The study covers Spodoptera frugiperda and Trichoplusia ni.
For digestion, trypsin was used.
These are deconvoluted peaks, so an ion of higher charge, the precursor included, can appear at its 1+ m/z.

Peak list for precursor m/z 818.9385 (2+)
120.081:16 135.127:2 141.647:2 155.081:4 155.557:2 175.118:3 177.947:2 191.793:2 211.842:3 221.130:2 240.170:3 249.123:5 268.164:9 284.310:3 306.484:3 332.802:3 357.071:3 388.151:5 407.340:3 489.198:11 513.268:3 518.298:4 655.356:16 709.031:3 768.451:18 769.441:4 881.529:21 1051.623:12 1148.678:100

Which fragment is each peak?
175.118 y1 +R, 518.298 y4 +TLE, 655.356 y5 +H, 768.451 y6 +L, 881.529 y7 +I, 1051.623 y9 +GI, 1148.678 y10 +P, 388.151 b3 +(-17.03)-QEF, 489.198 b4 +T, 155.081 PG internal, 221.130 FT-CO internal, 249.123 FT internal, 268.164 PGI internal, 120.081 immonium F

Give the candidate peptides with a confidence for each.
(-17.03)-QEFTPGIILHTLER, 0.99